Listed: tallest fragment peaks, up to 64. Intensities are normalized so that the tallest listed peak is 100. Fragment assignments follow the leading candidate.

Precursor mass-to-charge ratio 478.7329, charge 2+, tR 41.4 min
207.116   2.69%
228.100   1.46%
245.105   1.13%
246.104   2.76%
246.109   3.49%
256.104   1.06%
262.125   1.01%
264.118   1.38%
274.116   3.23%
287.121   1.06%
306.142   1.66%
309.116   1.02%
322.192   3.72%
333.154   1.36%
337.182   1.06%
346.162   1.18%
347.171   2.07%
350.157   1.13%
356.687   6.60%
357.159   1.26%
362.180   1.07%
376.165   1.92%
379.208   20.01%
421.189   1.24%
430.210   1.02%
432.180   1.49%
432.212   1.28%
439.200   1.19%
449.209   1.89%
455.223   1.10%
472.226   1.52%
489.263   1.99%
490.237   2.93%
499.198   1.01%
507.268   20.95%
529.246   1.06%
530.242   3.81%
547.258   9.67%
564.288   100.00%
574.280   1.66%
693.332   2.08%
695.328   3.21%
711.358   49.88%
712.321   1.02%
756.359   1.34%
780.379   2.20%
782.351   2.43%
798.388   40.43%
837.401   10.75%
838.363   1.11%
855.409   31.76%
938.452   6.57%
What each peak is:
322.192	y2
379.208	y3
507.268	y4
564.288	y5
711.358	y6
798.388	y7
855.409	y8
246.109	b3
782.351	b8
362.180	y3-NH3
490.237	y4-NH3
547.258	y5-NH3
780.379	y7-H2O
837.401	y8-H2O
228.100	b3-H2O
432.180	b5-H2O
333.154	internal-FGQ
What it could be:
- TGSFGQGFR (prob. 0.99)
Formula: C42H61N13O13; Monoisotopic mass: 955.4512 Da; Precursor mass error: +0.1 ppm; Matched intensity: 82%; Bond coverage: 8 of 8; Order not fixed by the main ion series: none

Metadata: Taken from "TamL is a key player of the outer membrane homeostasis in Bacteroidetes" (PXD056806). The biological source of the sample is Flavobacterium johnsoniae. The peptides result from digestion with trypsin. Note that the instrument was timsTOF Pro.